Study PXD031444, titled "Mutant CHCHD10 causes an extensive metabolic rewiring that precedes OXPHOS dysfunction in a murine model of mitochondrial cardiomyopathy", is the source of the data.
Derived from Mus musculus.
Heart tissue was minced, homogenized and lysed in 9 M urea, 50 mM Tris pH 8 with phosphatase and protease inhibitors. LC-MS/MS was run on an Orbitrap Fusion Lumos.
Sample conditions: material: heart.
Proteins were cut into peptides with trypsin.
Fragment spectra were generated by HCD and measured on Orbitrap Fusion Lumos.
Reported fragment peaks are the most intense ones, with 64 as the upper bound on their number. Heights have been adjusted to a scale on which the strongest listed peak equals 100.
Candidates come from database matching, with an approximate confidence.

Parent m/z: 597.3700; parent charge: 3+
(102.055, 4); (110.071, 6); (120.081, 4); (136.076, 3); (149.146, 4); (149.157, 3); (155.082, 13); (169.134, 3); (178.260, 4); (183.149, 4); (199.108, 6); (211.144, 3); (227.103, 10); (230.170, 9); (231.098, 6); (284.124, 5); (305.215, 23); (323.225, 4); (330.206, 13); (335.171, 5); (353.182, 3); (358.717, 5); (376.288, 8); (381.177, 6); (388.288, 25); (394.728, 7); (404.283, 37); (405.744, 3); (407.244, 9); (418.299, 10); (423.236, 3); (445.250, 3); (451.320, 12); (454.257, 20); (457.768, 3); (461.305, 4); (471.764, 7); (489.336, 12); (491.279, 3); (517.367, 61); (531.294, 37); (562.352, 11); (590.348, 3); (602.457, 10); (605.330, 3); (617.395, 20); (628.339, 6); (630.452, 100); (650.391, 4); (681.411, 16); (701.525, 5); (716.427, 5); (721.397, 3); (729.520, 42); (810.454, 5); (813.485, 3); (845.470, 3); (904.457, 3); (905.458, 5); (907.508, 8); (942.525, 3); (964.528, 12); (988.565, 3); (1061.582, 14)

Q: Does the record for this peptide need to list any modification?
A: Yes, the following: a TMTpro tag on the N-terminus and a TMTpro tag on K9.

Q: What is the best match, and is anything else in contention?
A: [+304.2071]-VLLVPGPEK[+304.2071]ET
Chance of being right: 99%

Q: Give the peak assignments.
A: 102.055 -> y1-H2O+, 155.082 -> int(PG), 199.108 -> int(PE-CO), 227.103 -> int(PE), 231.098 -> y2-H2O+, 284.124 -> int(GPE), 305.215 -> intact tag, 376.288 -> a1+, 381.177 -> int(PGPE), 404.283 -> b1+, 445.250 -> y5-H2O++, 454.257 -> y5++, 517.367 -> b2+, 531.294 -> y7++, 562.352 -> int(EK[+304.2071]), 602.457 -> a3+, 630.452 -> b3+, 681.411 -> y3+, 701.525 -> a4+, 716.427 -> int(GPEK[+304.2071]), 729.520 -> b4+, 810.454 -> y4+, 813.485 -> int(PGPEK[+304.2071]), 907.508 -> y5+, 942.525 -> int(PGPEK[+304.2071]E), 964.528 -> y6+, 1061.582 -> y7+